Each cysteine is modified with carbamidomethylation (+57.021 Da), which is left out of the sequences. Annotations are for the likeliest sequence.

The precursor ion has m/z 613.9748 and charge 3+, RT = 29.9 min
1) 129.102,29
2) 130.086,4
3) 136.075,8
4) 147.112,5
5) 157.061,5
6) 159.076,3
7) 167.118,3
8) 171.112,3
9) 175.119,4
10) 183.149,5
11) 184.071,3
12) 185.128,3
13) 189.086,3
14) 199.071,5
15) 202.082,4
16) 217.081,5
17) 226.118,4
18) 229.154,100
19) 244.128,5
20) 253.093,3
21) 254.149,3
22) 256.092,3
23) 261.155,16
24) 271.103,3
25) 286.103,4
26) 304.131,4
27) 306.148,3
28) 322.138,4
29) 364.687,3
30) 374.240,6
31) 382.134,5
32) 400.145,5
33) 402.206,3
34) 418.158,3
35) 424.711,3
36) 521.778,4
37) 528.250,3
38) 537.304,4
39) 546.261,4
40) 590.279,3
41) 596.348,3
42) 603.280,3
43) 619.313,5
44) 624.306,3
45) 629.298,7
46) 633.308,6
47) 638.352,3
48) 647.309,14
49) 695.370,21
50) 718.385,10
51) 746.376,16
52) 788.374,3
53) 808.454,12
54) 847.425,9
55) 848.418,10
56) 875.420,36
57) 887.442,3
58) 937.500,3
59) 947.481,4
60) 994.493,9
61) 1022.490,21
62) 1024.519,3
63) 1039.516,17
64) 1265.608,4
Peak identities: 229.154 = y2 +PI | 402.206 = b4 | 546.261 = b6 +GS | 647.309 = b7 +T | 746.376 = b8 +V | 875.420 = b9 +E | 1022.490 = b10 +F | 1265.608 = b12 +KD | 633.308 = b12^2 | 947.481 = y9-18 | 528.250 = b6-18 | 629.298 = b7-18 | 364.687 = b8-18^2 | 624.306 = b12-18^2 | 619.313 = a7 | 718.385 = a8 | 847.425 = a9 | 994.493 = a10 | 159.076 = int SA | 189.086 = int ST | 199.071 = int DT-18 | 217.081 = int DT | 244.128 = int KD
Candidate peptides:
* RSASGSTVEFKDTGSTPI | 0.90
Calculated mass: 1838.9010 Da | Error: +0.8 ppm | Measured neutral mass: 1838.903 Da | Order taken from the database: R1-S4, G5-S6, K11-D12, T13-T16, P17-I18
Likely interfering peptide: GGSSEIGTYINK (2+), giving 147.112 = y1 | 202.082 = b3 | 261.155 = y2 | 374.240 = y3 | 418.158 = b5 | 537.304 = y4 | 638.352 = y5 | 695.370 = y6 | 808.454 = y7 | 937.500 = y8

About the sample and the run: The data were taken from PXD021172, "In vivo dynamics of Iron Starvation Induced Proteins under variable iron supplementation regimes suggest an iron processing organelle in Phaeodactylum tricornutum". Sample organism: Phaeodactylum tricornutum. Recorded for this sample: material: cells. Protease used: trypsin. The mass spectrometer was Q Exactive Plus.